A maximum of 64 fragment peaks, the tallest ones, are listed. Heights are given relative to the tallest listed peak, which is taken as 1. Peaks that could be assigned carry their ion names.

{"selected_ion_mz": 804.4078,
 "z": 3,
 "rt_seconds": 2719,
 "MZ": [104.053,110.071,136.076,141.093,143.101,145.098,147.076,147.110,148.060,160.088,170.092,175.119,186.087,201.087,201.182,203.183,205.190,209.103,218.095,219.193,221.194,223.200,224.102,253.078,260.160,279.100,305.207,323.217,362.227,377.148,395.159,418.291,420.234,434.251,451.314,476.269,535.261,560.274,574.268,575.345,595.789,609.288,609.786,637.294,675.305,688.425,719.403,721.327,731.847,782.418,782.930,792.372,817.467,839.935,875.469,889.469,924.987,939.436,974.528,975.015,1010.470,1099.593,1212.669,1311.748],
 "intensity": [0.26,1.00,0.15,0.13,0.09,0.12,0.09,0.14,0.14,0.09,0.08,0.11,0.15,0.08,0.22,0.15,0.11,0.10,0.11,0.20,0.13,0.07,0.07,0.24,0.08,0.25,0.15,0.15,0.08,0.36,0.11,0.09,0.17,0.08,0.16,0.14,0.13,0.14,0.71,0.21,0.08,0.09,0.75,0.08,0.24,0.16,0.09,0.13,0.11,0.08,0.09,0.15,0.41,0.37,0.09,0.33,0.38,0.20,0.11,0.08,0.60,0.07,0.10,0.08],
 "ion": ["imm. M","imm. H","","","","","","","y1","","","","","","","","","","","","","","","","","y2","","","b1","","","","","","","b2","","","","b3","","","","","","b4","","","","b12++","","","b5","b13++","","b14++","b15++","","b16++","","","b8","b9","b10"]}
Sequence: (itraq8)-GNVLEPQGIVHDDVAVANME
Certainty: 99%
Chemical formula: C96[13C]7H167N28[15N]O35S; Theoretical neutral mass: 2410.2105 Da; Mass error: -3.7 ppm; Protein's organism: Penaeus vannamei; Neutral mass: 2410.202 Da; Termini: one end was not made by the enzyme; Order not shown by the fragments: P6-G8, H11-D12, A17-N18

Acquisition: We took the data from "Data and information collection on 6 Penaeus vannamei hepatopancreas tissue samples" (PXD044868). Biological source: Penaeus vannamei. Recorded for this sample: material: hepatopancreas; treatment: white spot syndrome virus infection; time: 12 h post infection. Digestion enzyme: trypsin. Instrument | Q Exactive HF.